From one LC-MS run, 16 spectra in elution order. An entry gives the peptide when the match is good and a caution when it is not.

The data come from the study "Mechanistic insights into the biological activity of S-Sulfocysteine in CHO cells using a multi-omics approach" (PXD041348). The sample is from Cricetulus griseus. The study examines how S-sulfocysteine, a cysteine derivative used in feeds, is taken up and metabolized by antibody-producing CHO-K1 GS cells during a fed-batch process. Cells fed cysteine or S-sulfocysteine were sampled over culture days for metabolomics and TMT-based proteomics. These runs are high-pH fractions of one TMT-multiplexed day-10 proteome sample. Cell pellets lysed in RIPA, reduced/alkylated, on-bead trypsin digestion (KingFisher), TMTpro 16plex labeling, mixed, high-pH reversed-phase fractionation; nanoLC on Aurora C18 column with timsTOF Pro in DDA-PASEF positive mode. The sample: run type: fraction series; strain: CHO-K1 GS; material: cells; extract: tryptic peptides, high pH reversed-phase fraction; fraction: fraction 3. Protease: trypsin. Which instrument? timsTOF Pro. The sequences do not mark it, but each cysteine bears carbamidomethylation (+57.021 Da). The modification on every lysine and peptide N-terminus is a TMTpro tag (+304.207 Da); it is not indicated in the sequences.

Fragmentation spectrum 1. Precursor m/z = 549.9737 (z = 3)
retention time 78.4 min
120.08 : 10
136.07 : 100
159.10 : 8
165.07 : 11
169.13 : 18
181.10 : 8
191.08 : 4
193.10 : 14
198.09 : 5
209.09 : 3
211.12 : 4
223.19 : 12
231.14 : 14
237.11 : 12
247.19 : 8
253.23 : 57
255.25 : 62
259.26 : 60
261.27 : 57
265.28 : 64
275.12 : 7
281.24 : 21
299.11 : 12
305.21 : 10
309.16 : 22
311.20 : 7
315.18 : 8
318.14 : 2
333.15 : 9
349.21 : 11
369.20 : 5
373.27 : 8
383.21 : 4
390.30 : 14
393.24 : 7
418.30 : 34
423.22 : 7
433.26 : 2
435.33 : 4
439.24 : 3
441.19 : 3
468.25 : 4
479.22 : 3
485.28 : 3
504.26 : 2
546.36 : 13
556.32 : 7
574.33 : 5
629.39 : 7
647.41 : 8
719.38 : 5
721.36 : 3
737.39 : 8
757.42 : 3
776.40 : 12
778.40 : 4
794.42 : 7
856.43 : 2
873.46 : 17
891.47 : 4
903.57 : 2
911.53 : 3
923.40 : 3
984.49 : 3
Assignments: no assignments
Sequence: unassigned

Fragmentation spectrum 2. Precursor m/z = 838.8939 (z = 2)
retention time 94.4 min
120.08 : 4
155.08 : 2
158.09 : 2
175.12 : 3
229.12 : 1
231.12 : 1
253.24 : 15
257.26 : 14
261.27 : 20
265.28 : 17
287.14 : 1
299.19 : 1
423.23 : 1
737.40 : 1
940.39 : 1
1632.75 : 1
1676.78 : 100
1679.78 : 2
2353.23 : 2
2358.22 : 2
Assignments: y1 +R 175.12, y3 +FT 423.23, y8 940.39, b4 737.40, y1-NH3 158.09, prec 1676.78, Imm-F 120.08
Sequence: PGFMCQGGDFTR
Posterior probability: 85%
Alternative assignments: none
Calculated monoisotopic mass: 1675.7771 Da

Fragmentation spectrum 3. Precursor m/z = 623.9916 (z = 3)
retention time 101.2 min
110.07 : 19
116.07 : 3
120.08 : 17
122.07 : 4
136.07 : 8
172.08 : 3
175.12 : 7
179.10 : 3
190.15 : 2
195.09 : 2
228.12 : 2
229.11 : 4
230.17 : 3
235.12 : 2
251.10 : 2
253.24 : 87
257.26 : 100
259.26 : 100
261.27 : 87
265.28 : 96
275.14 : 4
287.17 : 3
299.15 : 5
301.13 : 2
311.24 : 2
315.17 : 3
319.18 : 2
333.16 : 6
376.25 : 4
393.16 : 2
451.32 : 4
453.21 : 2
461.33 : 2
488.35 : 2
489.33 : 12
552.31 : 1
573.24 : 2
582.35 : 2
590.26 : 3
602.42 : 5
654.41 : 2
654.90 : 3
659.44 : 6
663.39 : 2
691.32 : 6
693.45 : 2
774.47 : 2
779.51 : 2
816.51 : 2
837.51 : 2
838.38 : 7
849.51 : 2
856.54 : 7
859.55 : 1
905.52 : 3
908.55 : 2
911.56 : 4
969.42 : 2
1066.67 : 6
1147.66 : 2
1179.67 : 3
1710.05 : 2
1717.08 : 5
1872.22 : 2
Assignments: y1 +R 175.12, y3 +YD 453.21, y4 +H 590.26, y5 +T 691.32, y6 +F 838.38, y7 +M 969.42, b1 +A 376.25, b2 +I 489.33, b3 +L 602.42, b4 +G 659.44, b8 1179.67, y4-NH3 573.24, a2 461.33, Imm-H 110.07, Imm-F 120.08
Sequence: AILGNQMFTHYDR
Posterior probability: 90%
Alternative assignments: none
Calculated monoisotopic mass: 1868.9528 Da

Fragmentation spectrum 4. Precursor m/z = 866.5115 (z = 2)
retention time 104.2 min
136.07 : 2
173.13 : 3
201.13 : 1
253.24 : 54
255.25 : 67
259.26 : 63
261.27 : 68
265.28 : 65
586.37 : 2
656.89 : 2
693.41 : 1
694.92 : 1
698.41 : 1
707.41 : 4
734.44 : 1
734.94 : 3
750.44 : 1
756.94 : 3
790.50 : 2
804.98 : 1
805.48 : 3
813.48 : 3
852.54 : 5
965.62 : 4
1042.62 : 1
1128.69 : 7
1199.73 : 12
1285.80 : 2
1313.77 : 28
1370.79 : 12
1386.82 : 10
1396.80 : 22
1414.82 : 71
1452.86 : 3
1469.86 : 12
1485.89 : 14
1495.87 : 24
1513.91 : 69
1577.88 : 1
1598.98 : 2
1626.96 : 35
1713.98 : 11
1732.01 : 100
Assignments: b2 +KD 852.54, b3 +L 965.62, b4 +Y 1128.69, b5 +A 1199.73, b6 +N 1313.77, b7 +T 1414.82, b8 +V 1513.91, b9 +L 1626.96, b7-H2O 1396.80, b8-H2O 1495.87, b9-H2O++ 804.98, b9-NH3++ 805.48, a7 1386.82, a8 1485.89, a9 1598.98, prec 1732.01, Imm-Y 136.07
Sequence: KDLYANTVLS
Posterior probability: 99%
Alternative assignments: none
Calculated monoisotopic mass: 1731.0064 Da

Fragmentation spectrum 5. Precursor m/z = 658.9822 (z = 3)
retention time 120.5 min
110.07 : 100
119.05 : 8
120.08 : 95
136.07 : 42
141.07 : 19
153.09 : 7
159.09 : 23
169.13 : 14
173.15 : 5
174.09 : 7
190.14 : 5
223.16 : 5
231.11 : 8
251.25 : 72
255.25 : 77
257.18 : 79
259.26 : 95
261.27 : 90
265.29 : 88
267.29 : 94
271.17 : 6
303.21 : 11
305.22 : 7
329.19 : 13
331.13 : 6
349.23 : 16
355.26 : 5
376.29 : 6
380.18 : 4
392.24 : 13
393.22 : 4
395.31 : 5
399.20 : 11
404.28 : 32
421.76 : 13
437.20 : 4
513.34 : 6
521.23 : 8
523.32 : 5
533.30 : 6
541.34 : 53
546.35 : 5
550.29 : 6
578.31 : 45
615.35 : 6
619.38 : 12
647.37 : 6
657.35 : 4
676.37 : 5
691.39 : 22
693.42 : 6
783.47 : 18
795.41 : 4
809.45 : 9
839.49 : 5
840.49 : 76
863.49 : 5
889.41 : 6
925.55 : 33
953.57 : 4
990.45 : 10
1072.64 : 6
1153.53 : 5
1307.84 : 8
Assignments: y3 +CWR 521.23, y7 889.41, y8 +T 990.45, y9 +Y 1153.53, b3 +GTD 578.31, b4 +I 691.39, Imm-Y 136.07, Imm-W 159.09, intact tag 305.22
Sequence: GTDIMYTGT[Dehydrated]IDCWR
Posterior probability: 20%
Alternative assignments: GTDIMYTGTID[Dehydrated]CWR, 10%; GTDIMYT[Dehydrated]GTIDCWR, 10%

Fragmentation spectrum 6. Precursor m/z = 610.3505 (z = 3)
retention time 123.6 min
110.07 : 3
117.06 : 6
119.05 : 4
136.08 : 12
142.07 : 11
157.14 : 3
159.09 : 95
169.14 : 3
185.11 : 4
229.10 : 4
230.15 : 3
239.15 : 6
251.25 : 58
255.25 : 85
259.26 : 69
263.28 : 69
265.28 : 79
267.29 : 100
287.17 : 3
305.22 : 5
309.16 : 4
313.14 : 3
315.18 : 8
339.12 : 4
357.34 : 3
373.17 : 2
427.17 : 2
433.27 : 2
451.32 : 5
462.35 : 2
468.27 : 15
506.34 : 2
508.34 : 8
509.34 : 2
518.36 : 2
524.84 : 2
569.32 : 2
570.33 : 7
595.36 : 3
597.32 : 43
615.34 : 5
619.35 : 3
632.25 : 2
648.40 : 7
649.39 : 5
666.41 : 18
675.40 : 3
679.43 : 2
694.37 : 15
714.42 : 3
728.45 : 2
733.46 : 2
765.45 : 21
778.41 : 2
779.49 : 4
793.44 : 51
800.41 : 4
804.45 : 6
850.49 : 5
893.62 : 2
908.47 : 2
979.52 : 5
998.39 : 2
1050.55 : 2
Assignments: y1 +K 451.32, y2 +G 508.34, y4 +GT 666.41, y5 +I 779.49, b1 +Y 468.27, b2 +E 597.32, b3 +P 694.37, b4 +V 793.44, b5 +W 979.52, b6 +A 1050.55, y4-H2O 648.40, y4-NH3 649.39, a2 569.32, a4 765.45, Imm-Y 136.08, Imm-W 159.09
Sequence: YEPVWAIGTGK
Posterior probability: 99%
Alternative assignments: none
Calculated monoisotopic mass: 1828.0380 Da

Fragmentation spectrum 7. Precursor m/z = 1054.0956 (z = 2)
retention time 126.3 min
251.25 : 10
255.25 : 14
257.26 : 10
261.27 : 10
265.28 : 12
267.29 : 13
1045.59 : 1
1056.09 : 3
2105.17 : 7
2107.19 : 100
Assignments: prec-NH3++ 1045.59, prec 2107.19
Sequence: GPDGTGPNILTDITK
Posterior probability: 60%
Alternative assignments: none

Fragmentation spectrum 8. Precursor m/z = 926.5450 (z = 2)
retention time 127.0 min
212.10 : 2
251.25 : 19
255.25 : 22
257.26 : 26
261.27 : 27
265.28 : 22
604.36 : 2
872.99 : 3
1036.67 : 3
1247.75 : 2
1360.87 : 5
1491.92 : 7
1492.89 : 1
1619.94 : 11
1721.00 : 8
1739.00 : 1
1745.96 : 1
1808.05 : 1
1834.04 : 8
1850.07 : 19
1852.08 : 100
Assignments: b3 +DAI 604.36, b4 +K 1036.67, b6 +PN 1247.75, b7 +L 1360.87, b9 +MQ 1619.94, b10 +T 1721.00, prec 1852.08
Sequence: DAIKPNLMQTL
Posterior probability: 90%
Alternative assignments: none
Calculated monoisotopic mass: 1851.0785 Da

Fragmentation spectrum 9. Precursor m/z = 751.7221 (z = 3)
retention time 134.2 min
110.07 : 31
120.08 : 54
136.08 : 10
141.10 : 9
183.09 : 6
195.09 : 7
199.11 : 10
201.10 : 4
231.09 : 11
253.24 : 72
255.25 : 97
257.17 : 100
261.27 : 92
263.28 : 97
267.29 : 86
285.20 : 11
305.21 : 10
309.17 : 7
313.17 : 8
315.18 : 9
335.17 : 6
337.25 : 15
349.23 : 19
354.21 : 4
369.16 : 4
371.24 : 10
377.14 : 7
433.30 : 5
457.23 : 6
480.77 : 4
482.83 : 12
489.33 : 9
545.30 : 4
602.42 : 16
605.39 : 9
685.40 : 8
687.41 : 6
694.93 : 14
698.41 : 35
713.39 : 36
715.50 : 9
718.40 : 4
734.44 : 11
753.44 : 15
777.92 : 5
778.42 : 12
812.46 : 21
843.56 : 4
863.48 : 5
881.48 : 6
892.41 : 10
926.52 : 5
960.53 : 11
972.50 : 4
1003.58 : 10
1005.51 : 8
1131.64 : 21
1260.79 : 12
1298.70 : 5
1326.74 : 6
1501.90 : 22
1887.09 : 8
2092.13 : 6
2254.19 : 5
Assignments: y3 +AT[Dehydrated]K 605.39, y4 +E 734.44, y5 +E 863.48, y6 +P 960.53, y6++ 480.77, b4 713.39, b5 +V 812.46, b6 +C 972.50, a4 685.40, Imm-F 120.08
Sequence: GFGFVCFSSPEEAT[Dehydrated]K
Posterior probability: 30%
Alternative assignments: none

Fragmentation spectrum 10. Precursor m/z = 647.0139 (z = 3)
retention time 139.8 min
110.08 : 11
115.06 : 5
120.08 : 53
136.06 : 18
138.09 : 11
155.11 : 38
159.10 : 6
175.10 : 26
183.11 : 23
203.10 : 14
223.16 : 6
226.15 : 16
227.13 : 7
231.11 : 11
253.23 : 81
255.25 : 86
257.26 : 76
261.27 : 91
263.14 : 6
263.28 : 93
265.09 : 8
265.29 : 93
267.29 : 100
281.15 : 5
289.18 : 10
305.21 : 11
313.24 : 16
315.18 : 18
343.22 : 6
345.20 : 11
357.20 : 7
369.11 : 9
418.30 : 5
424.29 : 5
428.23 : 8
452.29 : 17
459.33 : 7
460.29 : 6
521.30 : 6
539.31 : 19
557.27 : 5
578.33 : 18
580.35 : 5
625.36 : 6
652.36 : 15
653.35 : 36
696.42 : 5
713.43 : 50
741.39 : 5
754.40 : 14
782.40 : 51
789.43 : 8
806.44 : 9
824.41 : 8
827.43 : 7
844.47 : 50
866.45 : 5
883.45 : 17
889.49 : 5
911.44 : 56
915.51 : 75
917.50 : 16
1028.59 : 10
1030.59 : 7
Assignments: y4 460.29, y7 +AT[Dehydrated]V 713.43, y8 +M 844.47, y9 +A 915.51, y10 +I 1028.59, b1 +F 452.29, b2 +S 539.31, b3 +N 653.35, b4 +E 782.40, b5 +E 911.44, b2-H2O 521.30, a1 424.29, a3 625.36, a4 754.40, a5 883.45, Imm-F 120.08, intact tag 305.21
Sequence: FSNEEIAMAT[Dehydrated]VTALR
Posterior probability: 70%
Alternative assignments: FSNEEIAMATVT[Dehydrated]ALR, 15%
From protein: Fructose-bisphosphate aldolase (Aldoa, A0A061IB69)

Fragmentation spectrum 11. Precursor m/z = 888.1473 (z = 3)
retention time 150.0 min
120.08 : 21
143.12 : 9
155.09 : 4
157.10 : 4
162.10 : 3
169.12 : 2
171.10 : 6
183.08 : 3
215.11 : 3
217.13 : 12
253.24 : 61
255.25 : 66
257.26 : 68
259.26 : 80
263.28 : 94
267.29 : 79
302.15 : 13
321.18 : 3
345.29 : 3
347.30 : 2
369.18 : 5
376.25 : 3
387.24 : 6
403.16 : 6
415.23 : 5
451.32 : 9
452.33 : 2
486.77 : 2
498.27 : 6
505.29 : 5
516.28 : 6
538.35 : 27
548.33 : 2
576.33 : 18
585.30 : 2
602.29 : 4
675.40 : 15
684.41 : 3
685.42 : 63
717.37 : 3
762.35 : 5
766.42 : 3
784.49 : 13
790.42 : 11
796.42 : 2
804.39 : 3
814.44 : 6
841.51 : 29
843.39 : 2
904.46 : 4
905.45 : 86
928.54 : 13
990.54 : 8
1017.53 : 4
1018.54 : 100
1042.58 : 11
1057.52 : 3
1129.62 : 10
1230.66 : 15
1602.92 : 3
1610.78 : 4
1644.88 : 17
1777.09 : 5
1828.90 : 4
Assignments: y1 +K 451.32, y2 +S 538.35, y3 +F 685.42, y4 +V 784.49, y5 +G 841.51, y6 +S 928.54, y7 +N 1042.58, y8 +S 1129.62, y9 +T 1230.66, y13 1644.88, b1 +A 376.25, b2 +E 505.29, b3 +A 576.33, b4 +V 675.40, b5 +D 790.42, b6 +D 905.45, b7 +I 1018.54, a3 548.33, a7 990.54, int GV 157.10, int PFG 302.15, int PFGIT 516.28, Imm-F 120.08
Sequence: AEAVDDIPFGITSNSGVFSK
Posterior probability: 99%
Alternative assignments: none
Calculated monoisotopic mass: 2661.4147 Da

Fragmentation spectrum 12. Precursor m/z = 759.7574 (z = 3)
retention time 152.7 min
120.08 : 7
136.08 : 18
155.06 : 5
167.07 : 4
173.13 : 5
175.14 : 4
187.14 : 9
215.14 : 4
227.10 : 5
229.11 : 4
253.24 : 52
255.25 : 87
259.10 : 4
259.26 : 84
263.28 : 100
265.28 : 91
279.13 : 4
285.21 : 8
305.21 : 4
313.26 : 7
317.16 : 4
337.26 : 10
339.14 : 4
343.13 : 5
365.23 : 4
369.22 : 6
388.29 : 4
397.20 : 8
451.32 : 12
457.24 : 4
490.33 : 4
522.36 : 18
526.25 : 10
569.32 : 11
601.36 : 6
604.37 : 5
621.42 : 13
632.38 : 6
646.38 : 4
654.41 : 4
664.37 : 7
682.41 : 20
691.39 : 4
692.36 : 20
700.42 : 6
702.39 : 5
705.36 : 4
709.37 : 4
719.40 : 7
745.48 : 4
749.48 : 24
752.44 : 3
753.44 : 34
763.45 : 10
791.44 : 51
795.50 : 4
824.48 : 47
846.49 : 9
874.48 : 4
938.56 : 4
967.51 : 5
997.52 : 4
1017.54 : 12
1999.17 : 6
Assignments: y2 +PY 279.13, y6 997.52, b2 +TY 569.32, b3 +L 682.41, b4 +A 753.44, b5 +A 824.48, b13 1999.17, a3 654.41, Imm-Y 136.08, intact tag 305.21
Sequence: TYLAALETLDNGKPY
Posterior probability: 40%
Alternative assignments: none

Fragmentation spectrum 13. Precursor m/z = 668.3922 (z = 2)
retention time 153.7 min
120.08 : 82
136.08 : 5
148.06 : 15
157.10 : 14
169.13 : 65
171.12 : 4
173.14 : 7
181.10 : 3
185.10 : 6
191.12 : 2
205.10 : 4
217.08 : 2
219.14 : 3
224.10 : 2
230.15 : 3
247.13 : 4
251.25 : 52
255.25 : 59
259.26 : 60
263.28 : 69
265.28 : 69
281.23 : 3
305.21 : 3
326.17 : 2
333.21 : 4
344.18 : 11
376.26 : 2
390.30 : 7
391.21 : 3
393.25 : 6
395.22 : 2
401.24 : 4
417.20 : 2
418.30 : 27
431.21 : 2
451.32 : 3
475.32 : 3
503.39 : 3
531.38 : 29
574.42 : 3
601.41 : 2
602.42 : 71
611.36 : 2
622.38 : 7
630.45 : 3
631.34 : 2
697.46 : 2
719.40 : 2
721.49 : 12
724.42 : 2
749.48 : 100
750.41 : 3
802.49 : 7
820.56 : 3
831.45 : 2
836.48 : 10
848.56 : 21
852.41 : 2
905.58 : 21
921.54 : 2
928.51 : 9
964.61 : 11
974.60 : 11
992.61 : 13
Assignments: y1 +E 148.06, y2 +V 247.13, y3 +P 344.18, b1 +I 418.30, b2 +I 531.38, b3 +A 602.42, b4 +F 749.48, b5 +V 848.56, b6 +G 905.58, b7 +S 992.61, y3-H2O 326.17, b7-H2O 974.60, a1 390.30, a2 503.39, a3 574.42, a4 721.49, a5 820.56, a7 964.61, Imm-F 120.08, intact tag 305.21
Sequence: IIAFVGSPVE
Posterior probability: 99%
Alternative assignments: none
Calculated monoisotopic mass: 1334.7770 Da

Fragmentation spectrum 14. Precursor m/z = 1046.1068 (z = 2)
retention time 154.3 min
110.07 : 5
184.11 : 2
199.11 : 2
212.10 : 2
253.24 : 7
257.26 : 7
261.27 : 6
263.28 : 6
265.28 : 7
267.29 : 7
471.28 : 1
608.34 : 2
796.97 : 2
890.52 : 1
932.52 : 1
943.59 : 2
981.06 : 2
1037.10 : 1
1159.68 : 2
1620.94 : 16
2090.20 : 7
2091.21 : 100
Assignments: y4 471.28, y5 +H 608.34, y8 +PNI 932.52, b7 890.52, b10 +GVL 1159.68, b14 1620.94, prec-H2O++ 1037.10, prec 2091.21, Imm-H 110.07
Sequence: GVTIASGGVLPNIHPELL
Posterior probability: 60%
Alternative assignments: none

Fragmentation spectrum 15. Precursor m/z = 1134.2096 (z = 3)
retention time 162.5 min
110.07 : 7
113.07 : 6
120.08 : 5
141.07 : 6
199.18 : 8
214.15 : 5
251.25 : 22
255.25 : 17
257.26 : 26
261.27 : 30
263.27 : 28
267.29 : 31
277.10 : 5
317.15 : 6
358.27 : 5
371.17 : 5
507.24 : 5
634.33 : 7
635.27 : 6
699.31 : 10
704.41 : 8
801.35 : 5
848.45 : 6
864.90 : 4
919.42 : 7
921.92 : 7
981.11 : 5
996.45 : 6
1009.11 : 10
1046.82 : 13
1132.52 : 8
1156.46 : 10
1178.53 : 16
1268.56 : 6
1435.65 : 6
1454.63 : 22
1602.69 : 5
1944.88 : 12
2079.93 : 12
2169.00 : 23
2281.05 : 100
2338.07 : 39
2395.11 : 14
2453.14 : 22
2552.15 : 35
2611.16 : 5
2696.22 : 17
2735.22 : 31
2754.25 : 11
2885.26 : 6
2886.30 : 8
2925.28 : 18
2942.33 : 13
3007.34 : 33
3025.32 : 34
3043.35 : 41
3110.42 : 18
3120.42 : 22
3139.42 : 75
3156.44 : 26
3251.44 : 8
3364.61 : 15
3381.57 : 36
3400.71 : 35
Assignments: y3 +LLI 358.27, y7 704.41, y9 +GS 848.45, b3 +EAE 634.33, b7 1156.46, b10 +LQG 1454.63, b17 2281.05, b18 +G 2338.07, b19 +G 2395.11, b24 2754.25, b25 +M 2885.26, b26 +G 2942.33, b27 +T 3043.35, b28 +L 3156.44, b17-NH3++ 1132.52, b21-NH3++ 1268.56, b26-NH3 2925.28, b27-H2O 3025.32, b28-NH3 3139.42, Imm-H 110.07
Sequence: EAESCDCLQGFQLTHSLGGGTGSGMGTLLI
Posterior probability: 90%
Alternative assignments: none
Calculated monoisotopic mass: 3399.6070 Da

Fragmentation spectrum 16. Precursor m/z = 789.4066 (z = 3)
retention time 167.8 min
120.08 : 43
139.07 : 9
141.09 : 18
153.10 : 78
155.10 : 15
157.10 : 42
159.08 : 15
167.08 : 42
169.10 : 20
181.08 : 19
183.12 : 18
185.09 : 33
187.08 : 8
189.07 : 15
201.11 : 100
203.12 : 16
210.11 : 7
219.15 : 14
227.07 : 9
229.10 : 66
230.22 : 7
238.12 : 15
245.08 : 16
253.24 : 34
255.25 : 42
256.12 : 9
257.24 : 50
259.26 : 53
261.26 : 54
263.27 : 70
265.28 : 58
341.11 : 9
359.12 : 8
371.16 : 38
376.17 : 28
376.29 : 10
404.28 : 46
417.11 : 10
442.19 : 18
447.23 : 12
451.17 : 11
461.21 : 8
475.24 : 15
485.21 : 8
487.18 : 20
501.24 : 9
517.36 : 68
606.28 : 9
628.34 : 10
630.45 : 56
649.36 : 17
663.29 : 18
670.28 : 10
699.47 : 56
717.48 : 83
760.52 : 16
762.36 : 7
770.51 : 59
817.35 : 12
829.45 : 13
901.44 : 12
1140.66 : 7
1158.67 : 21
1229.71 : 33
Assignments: b1 +V 404.28, b2 +I 517.36, b3 +I 630.45, b4 +S 717.48, b9 1158.67, b10 +A 1229.71, y2-NH3 245.08, y3-NH3 359.12, b4-H2O 699.47, b5-H2O 770.51, b9-H2O 1140.66, a1 376.29, int PSAD 371.16, int PMF 376.17, int PSADA 442.19, int PMFV 475.24, int PMFVM 606.28, int PMFVMG 663.29, Imm-F 120.08
Sequence: VIISAPSADAPMFVMGVNQD
Posterior probability: 90%
Alternative assignments: none
Calculated monoisotopic mass: 2365.1982 Da